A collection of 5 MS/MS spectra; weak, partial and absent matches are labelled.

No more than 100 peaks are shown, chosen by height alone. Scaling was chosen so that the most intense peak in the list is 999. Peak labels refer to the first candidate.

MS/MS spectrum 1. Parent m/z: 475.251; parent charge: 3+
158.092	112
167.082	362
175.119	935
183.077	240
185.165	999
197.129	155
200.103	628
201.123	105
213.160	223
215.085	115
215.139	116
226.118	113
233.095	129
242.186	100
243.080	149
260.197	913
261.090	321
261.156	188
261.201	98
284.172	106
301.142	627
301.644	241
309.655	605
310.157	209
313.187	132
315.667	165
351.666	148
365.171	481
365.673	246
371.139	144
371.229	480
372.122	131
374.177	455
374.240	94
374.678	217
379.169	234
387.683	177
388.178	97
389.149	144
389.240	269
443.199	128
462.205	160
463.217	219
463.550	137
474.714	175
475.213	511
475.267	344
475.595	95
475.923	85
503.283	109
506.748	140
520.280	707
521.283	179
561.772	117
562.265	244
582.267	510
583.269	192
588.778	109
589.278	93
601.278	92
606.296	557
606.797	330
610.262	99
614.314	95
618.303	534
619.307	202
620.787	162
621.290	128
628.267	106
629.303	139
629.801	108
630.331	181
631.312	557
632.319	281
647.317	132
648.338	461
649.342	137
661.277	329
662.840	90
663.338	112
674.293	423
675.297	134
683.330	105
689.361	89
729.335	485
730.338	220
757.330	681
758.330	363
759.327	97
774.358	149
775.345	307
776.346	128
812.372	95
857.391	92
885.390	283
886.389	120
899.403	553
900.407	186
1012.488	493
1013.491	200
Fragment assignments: a2 at 185.165, b2 at 213.160, y2 at 284.172, y8++ at 506.748, y9-H2O++ at 561.772, y9-NH3++ at 562.265, y10++ at 606.296, y10++ isotope at 606.797, y11++ at 662.840, y11++ isotope at 663.338, y5 at 683.330, y6 at 812.372, y7 at 899.403, y7 isotope at 900.407
Rank 1: VIAQLSEC[Carbamidomethyl]E[Dehydrated]KHK
Certainty: 0.45
Also possible: VIAQLSE[Dehydrated]C[Carbamidomethyl]EKHK (prob. 0.15); VIAQLS[Dehydrated]EC[Carbamidomethyl]EKHK (prob. 0.10); something else (prob. 0.30)

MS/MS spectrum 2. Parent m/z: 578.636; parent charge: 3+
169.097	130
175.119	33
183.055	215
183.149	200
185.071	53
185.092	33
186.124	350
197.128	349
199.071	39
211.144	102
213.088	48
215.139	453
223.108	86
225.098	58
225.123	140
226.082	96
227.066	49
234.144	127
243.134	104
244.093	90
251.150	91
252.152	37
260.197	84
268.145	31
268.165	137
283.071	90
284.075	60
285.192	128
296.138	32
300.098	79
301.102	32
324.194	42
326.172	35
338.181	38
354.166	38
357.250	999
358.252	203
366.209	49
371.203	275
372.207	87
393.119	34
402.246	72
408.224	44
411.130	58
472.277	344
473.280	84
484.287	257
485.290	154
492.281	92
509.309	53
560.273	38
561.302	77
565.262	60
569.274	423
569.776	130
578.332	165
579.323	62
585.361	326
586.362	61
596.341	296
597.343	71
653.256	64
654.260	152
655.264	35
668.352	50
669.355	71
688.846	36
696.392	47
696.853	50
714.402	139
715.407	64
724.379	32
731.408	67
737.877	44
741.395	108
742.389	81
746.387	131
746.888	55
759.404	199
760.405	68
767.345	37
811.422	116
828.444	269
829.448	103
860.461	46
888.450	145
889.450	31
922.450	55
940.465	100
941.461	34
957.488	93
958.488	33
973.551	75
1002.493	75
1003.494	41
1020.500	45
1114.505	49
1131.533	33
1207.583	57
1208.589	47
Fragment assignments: int. PL-CO at 183.149, int. DP-CO at 185.092, int. PL at 211.144, int. DP at 213.088, a2 at 215.139, b2-H2O at 225.123, int. EN-H2O at 226.082, b2 at 243.134, int. EN at 244.093, y2 at 260.197, int. VK[Carbamidomethyl] at 285.192, b3-H2O at 324.194, int. LDP at 326.172, y3 at 357.250, y3 isotope at 358.252, y4 at 472.277, y4 isotope at 473.280, b4-H2O at 509.309, int. K[Carbamidomethyl]SYE at 565.262, y5 at 585.361, y5 isotope at 586.362, b5-H2O at 596.341, b5-H2O isotope at 597.343, y6-H2O at 696.392, y11++ at 696.853, y6 at 714.402, y6 isotope at 715.407, y12-NH3++ at 737.877, y12++ at 746.387, y12++ isotope at 746.888, b6-H2O at 759.404, b6-H2O isotope at 760.405, y7-NH3 at 811.422, y7 at 828.444, y7 isotope at 829.448, b7-H2O at 888.450, b7-H2O isotope at 889.450, y8-NH3 at 940.465, y8-NH3 isotope at 941.461, y8 at 957.488, y8 isotope at 958.488, b8-H2O at 1002.493, b8-H2O isotope at 1003.494, b8 at 1020.500, b9-H2O at 1131.533, y10 at 1207.583, y10 isotope at 1208.589
Rank 1: EIVK[Carbamidomethyl]SYENELDPLK
Certainty: 0.75
Also possible: something else (prob. 0.25)

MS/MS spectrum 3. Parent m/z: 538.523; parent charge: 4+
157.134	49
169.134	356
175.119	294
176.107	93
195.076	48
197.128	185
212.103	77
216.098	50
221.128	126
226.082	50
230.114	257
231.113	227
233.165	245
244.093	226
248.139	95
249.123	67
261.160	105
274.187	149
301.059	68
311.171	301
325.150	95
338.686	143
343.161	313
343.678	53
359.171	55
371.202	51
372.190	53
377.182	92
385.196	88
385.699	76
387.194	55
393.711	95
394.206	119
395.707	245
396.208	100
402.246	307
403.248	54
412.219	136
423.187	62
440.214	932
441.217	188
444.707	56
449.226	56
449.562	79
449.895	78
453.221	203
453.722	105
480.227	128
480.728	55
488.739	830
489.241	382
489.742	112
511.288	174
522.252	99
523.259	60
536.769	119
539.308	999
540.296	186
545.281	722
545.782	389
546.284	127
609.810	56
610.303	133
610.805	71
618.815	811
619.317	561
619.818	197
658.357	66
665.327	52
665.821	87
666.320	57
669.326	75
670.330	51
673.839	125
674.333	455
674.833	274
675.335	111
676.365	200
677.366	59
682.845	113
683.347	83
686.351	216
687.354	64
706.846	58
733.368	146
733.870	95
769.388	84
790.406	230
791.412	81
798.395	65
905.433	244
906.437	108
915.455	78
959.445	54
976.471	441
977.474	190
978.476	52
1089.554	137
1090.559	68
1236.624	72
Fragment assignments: a2 at 169.134, y1 at 175.119, b2 at 197.128, int. TQ-H2O at 212.103, int. NE-CO at 216.098, int. FT-CO at 221.128, int. NE-H2O at 226.082, int. TQ at 230.114, int. FT-H2O at 231.113, int. FL-CO at 233.165, int. NE at 244.093, int. FT at 249.123, int. FL at 261.160, y2 at 274.187, b3 at 311.171, int. VNE-H2O at 325.150, y5++ at 338.686, int. VNE at 343.161, int. FTQ-H2O at 359.171, int. FTQ at 377.182, y6-NH3++ at 387.194, y6++ at 395.707, y6++ isotope at 396.208, y3 at 402.246, y3 isotope at 403.248, a4 at 412.219, b4-NH3 at 423.187, b4 at 440.214, b4 isotope at 441.217, y7-NH3++ at 444.707, y7++ at 453.221, y7++ isotope at 453.722, y8-NH3++ at 480.227, y8-NH3++ isotope at 480.728, y8++ at 488.739, y8++ isotope at 489.241, y8++ 2nd isotope at 489.742, b5-NH3 at 522.252, b5-NH3 isotope at 523.259, y9-NH3++ at 536.769, y9++ at 545.281, y9++ isotope at 545.782, y9++ 2nd isotope at 546.284, y10-H2O++ at 609.810, y10-NH3++ at 610.303, y10-NH3++ isotope at 610.805, y10++ at 618.815, y10++ isotope at 619.317, y10++ 2nd isotope at 619.818, a6 at 658.357, b6-NH3 at 669.326, b6-NH3 isotope at 670.330, y11-H2O++ at 673.839, y11-NH3++ at 674.333, y11-NH3++ isotope at 674.833, y11-NH3++ 2nd isotope at 675.335, y5 at 676.365, y5 isotope at 677.366, y11++ at 682.845, y11++ isotope at 683.347, b6 at 686.351, b6 isotope at 687.354, y12++ at 733.368, y12++ isotope at 733.870, b7-H2O at 769.388, y6 at 790.406, y6 isotope at 791.412, y13-NH3++ at 798.395, y7 at 905.433, y7 isotope at 906.437, b8 at 915.455, y8-NH3 at 959.445, y8 at 976.471, y8 isotope at 977.474, y8 2nd isotope at 978.476, y9 at 1089.554, y9 isotope at 1090.559, y10 at 1236.624
Rank 1: PVNEVFTQFLADNHHQVR
Certainty: 0.99

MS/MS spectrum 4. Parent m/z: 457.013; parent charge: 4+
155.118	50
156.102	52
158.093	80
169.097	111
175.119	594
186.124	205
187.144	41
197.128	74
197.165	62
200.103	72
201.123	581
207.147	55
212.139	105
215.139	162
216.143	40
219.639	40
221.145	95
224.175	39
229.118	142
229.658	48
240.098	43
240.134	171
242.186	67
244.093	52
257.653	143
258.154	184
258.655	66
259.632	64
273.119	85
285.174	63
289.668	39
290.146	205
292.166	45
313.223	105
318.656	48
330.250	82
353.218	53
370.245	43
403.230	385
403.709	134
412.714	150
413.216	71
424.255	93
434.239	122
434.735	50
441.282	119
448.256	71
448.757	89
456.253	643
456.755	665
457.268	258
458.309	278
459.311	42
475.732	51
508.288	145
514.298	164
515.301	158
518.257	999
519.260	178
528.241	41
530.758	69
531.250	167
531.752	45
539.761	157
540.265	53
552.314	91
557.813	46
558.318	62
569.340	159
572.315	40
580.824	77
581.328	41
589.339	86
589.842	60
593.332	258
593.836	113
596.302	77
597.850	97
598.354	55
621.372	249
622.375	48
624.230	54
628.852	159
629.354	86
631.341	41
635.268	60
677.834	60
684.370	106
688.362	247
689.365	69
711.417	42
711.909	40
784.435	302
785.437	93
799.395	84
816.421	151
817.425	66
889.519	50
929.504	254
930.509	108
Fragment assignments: y1-NH3 at 158.093, y1 at 175.119, int. AQ at 200.103, int. ID-CO at 201.123, b4-H2O++ at 212.139, b4++ at 221.145, b2-H2O at 224.175, int. ID at 229.118, b2 at 242.186, y4++ at 259.632, y2-NH3 at 273.119, b5++ at 285.174, y2 at 290.146, b3 at 313.223, int. AK[Carbamidomethyl]L at 370.245, y3 at 403.230, b4-NH3 at 424.255, b4 at 441.282, int. QAAK[Carbamidomethyl] at 456.253, y4 at 518.257, y4 isotope at 519.260, b5-NH3 at 552.314, y9++ at 557.813, y9++ isotope at 558.318, b5 at 569.340, b11-NH3++ at 589.339, b11-NH3++ isotope at 589.842, y10++ at 593.332, y10++ isotope at 593.836, b11++ at 597.850, b11++ isotope at 598.354, y11++ at 628.852, y11++ isotope at 629.354, y5 at 631.341, y12-NH3++ at 684.370, y6 at 688.362, y6 isotope at 689.365, b7 at 711.417, b13++ at 711.909, y7-NH3 at 799.395, y7 at 816.421, y7 isotope at 817.425, y8 at 929.504, y8 isotope at 930.509
Rank 1: KIAQQAAK[Carbamidomethyl]LQGIDLDR
Certainty: 0.90

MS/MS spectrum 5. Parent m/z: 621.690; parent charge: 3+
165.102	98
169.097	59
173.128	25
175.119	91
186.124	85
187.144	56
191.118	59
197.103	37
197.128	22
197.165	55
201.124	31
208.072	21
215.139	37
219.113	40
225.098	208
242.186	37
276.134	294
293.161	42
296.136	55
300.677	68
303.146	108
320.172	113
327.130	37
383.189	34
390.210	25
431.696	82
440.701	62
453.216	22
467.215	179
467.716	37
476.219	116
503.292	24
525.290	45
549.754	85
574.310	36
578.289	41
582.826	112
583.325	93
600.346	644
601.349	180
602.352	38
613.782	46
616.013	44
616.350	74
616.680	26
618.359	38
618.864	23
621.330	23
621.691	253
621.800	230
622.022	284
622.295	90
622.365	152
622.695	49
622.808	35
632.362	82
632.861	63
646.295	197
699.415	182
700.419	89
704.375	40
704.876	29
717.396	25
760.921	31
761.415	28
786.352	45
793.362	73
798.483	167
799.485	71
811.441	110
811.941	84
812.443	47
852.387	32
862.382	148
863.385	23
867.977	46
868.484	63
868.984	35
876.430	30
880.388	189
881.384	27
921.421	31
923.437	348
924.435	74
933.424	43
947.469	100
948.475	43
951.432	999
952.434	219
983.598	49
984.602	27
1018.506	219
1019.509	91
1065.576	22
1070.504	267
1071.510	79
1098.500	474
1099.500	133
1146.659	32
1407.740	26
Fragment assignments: y1 at 175.119, b2 at 242.186, y5++ at 300.677, y3 at 390.210, int. TIC[Carbamidomethyl]T at 476.219, y4 at 503.292, b9-NH3++ at 574.310, b9++ at 582.826, b9++ isotope at 583.325, y5 at 600.346, y5 isotope at 601.349, y5 2nd isotope at 602.352, parent-NH3+++ at 616.013, b5 at 616.350, parent+++ at 621.691, parent+++ isotope at 622.022, b10++ at 632.362, b10++ isotope at 632.861, y6 at 699.415, y6 isotope at 700.419, y11++ at 704.375, y11++ isotope at 704.876, b6 at 717.396, y12++ at 760.921, y12++ isotope at 761.415, y7 at 798.483, y7 isotope at 799.485, y13++ at 811.441, y13++ isotope at 811.941, y13++ 2nd isotope at 812.443, y14++ at 867.977, y14++ isotope at 868.484, y14++ 2nd isotope at 868.984, y8 at 983.598, y8 isotope at 984.602, b8 at 1065.576, y9 at 1146.659, y11 at 1407.740
Rank 1: KLTIC[Carbamidomethyl]TYK[Carbamidomethyl]VVPLSQR
Certainty: 0.90

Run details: In terms of species, the sample is from Homo sapiens. MRN (Expi293F) with 80 bp dsDNA, ATP and ATM crosslinked with BS3, SDS-PAGE, in-gel trypsin digestion, C18 StageTips; EASY-nLC 1200 55 cm C18 column, Orbitrap Exploris 480 DDA top10, stepped HCD; xiSEARCH crosslink search. Protease for the digest: trypsin. The mass spectrometer was Orbitrap Exploris 480. These are deconvoluted peaks, so an ion of higher charge, the precursor included, can appear at its 1+ m/z.